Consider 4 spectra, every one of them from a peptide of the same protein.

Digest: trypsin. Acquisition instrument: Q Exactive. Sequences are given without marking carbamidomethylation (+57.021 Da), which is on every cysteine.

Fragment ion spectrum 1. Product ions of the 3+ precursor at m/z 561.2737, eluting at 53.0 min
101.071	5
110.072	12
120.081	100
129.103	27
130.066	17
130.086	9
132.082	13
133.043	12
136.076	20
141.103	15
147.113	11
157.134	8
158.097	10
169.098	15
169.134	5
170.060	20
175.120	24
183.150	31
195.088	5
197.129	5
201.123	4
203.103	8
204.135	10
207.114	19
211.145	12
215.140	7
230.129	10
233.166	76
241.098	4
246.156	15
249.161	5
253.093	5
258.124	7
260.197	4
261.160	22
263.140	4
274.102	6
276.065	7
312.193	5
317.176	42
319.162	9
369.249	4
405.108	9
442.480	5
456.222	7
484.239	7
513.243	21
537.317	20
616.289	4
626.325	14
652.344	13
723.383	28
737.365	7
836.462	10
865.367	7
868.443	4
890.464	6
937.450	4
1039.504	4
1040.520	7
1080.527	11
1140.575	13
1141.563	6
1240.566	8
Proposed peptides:
#1 WAALCDEIADAYKR: firm, 99%
Peaks accounted for: immonium C(cam) = 133.043; immonium Y = 136.076; y1 = 175.120; a2 = 230.129; b2 = 258.124; y4 = 537.317; y5 = 652.344; y6 = 723.383; y7 = 836.462; y9 = 1080.527; y10 = 1240.566
Probably mixed in: FIAPLTGDLQIGHDGK, 3+, precursor 561.30. Ions: y1 = 147.113; y2 = 204.135; b2 = 261.160; y3 = 319.162; y4 = 456.222; y5 = 513.243; y6 = 626.325; y11 = 1140.575

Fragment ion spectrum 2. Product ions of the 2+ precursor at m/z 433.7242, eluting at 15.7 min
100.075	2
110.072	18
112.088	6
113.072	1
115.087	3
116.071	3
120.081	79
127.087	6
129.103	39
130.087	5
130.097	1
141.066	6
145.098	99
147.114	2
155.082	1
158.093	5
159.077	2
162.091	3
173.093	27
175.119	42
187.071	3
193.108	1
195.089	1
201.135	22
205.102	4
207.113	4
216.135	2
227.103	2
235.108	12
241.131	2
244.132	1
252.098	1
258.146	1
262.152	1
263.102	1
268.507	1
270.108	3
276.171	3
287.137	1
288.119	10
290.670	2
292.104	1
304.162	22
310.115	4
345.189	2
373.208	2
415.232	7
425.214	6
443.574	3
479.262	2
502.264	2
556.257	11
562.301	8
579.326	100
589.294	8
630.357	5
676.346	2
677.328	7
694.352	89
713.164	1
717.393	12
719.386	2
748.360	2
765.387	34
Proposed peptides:
#1 TADFKER: firm, 99%
Peaks accounted for: immonium R-NH3 = 112.088; immonium F = 120.081; a2 = 145.098; b2-H2O = 155.082; y1-NH3 = 158.093; internal AD-CO = 159.077; b2 = 173.093; y1 = 175.119; internal AD = 187.071; internal DF-CO = 235.108; internal KE = 258.146; internal DF = 263.102; b3-H2O = 270.108; internal FK = 276.171; y2-NH3 = 287.137; b3 = 288.119; y2 = 304.162; y3-NH3 = 415.232; prec-NH3++ = 425.214; y4-NH3 = 562.301; y4 = 579.326; y5-H2O = 676.346; y5-NH3 = 677.328; y5 = 694.352; y6-NH3 = 748.360; y6 = 765.387

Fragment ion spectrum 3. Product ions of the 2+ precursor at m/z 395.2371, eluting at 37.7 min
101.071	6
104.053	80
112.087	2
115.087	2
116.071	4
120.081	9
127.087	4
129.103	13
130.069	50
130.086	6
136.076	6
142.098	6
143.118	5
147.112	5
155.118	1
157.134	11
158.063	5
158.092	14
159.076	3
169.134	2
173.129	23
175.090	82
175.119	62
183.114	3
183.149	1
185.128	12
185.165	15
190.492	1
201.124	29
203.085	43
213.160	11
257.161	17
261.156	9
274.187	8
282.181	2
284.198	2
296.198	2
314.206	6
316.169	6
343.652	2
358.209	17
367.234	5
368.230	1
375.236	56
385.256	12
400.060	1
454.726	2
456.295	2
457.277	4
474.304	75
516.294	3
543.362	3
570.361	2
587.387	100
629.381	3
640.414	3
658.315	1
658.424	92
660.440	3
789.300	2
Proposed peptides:
#1 MALVTVR: firm, 99%
Peaks accounted for: immonium M = 104.053; immonium R-NH3 = 112.087; internal AL-CO = 157.134; y1-NH3 = 158.092; internal VT-CO = 173.129; a2 = 175.090; y1 = 175.119; internal VT-H2O = 183.114; internal AL = 185.128; internal LV-CO = 185.165; internal VT = 201.124; b2 = 203.085; internal LV = 213.160; y2-NH3 = 257.161; y2 = 274.187; internal ALV = 284.198; internal LVT-H2O = 296.198; internal LVT = 314.206; b3 = 316.169; y3-NH3 = 358.209; y3 = 375.236; y4-H2O = 456.295; y4-NH3 = 457.277; y4 = 474.304; y5-NH3 = 570.361; y5 = 587.387; y6-H2O = 640.414; y6 = 658.424

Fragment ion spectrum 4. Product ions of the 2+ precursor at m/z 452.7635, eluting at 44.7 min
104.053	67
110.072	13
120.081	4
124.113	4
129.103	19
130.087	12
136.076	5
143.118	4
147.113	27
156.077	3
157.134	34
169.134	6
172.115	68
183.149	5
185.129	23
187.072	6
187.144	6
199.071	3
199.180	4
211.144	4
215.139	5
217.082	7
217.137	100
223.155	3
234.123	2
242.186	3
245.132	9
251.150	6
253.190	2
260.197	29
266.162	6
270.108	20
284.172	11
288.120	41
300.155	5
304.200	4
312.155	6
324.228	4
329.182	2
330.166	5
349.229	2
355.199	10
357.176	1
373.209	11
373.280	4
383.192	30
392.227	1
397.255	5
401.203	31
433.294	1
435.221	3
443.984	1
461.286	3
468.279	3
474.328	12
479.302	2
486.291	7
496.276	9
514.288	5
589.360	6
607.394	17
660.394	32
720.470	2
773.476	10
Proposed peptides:
#1 MLADTIIK: firm, 99%
Peaks accounted for: immonium M = 104.053; y1-H2O = 129.103; y1-NH3 = 130.087; y1 = 147.113; a2 = 217.137; y2-H2O = 242.186; b2 = 245.132; y2 = 260.197; internal ADT-H2O = 270.108; internal ADT = 288.120; internal LAD = 300.155; internal DTI-H2O = 312.155; internal DTI = 330.166; y3 = 373.280; internal LADT = 401.203; y4 = 474.328; y5 = 589.360; y6 = 660.394; y7 = 773.476

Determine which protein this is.
Protein translocase subunit SecA (secA, A0AAE6M922, Treponema phagedenis).

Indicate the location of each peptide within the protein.
MLADTIIK (1-8), TADFKER (48-54), WAALCDEIADAYKR (442-455), MALVTVR (838-844).

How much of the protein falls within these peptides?
Out of 916 residues, 36; that is 4%.